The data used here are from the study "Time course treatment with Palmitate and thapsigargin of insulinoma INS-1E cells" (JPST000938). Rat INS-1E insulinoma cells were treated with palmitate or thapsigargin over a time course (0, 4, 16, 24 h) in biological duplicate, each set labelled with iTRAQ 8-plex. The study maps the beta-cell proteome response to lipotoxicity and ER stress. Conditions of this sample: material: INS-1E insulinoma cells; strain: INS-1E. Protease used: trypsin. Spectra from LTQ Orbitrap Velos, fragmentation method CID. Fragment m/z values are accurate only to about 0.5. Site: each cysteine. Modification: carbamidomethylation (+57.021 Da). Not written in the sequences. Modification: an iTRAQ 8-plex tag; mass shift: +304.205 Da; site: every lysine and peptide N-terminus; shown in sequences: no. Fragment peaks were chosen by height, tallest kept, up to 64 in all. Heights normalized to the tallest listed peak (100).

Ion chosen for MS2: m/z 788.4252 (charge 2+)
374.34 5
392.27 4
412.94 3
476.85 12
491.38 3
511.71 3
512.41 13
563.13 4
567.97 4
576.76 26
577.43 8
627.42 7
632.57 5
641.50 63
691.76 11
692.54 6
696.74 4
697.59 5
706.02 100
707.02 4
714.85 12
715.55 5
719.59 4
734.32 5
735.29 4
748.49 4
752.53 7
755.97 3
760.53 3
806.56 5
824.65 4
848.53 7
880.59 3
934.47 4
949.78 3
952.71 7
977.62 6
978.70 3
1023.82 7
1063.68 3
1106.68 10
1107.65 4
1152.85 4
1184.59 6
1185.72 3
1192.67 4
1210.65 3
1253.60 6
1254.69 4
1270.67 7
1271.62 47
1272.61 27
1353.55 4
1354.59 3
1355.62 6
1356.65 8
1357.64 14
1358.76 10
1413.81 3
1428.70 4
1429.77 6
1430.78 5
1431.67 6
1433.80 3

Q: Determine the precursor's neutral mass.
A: 1574.836 Da. Working: subtract the proton mass 1.00728 from the m/z, then multiply by 2.

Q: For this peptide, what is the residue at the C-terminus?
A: F, that is, phenylalanine.

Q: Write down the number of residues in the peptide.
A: The peptide has 8 residues.

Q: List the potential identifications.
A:
1. SKQAEEEF, confident

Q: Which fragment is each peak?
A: b7++ (706.02), b6++ (641.50), b5++ (576.76), b4++ (512.41), y6 (752.53), b3 (952.71), b4 (1023.82), y7 (1184.59), b2-H2O (806.56), y6-H2O (734.32), b1 (392.27), b2 (824.65), b5 (1152.85), y7 isotope (1185.72)